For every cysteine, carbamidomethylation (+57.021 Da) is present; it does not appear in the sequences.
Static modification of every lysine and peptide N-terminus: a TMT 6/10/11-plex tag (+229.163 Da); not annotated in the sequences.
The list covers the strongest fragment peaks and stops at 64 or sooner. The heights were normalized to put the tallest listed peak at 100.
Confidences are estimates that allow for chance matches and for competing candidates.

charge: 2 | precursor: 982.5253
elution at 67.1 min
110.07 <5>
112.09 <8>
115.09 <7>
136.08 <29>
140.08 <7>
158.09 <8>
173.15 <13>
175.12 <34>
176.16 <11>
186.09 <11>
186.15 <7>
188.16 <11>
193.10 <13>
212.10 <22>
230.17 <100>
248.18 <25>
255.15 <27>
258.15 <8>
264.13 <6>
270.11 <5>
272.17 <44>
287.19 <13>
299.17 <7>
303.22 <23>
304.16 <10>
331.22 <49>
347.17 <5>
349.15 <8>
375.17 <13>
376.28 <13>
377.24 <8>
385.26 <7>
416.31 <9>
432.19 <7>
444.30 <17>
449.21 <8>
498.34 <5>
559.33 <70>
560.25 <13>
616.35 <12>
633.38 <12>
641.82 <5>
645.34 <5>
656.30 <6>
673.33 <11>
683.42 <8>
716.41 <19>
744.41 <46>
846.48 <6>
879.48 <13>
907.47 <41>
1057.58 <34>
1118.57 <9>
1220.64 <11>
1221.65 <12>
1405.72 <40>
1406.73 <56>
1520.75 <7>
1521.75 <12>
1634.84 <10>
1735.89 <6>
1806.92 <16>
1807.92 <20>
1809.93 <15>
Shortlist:
* TLDGQYPNYGQLIPR, confident
Calculated monoisotopic mass: 1963.0366 Da | Backbone bonds with an ion: 12 of 14 | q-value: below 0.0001
Matched peaks: 112.09 is R-NH3 immonium, 136.08 is Y immonium, 158.09 is y1-NH3, 175.12 is y1, 186.09 is int(GQ), 212.10 is int(PN), 230.17 is tag ion, 255.15 is y2-NH3, 272.17 is y2, 299.17 is int(GQL), 303.22 is a1, 331.22 is b1, 349.15 is int(GQY), 375.17 is int(YPN), 385.26 is y3, 416.31 is a2, 432.19 is int(PNYG), 444.30 is b2, 498.34 is y4, 559.33 is b3, 560.25 is int(PNYGQ), 616.35 is b4, 673.33 is int(PNYGQL), 683.42 is y6, 716.41 is a5, 744.41 is b5, 846.48 is y7, 879.48 is a6, 907.47 is b6, 1057.58 is y9, 1118.57 is b8, 1220.64 is y10, 1221.65 is y10 isotope, 1405.72 is y12, 1406.73 is y12 isotope, 1520.75 is y13, 1521.75 is y13 isotope

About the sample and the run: The sample was obtained from Synechococcus elongatus PCC 7942 = FACHB-805. Protein pellets digested with trypsin in ammonium bicarbonate/trifluoroethanol after TCEP/iodoacetamide; C18 StageTip cleanup; TMT labelling, pooled, SepPak cleanup; nanoLC C18 125 min gradient; Q Exactive HF-X, top-10 HCD. Proteins were cut into peptides with trypsin.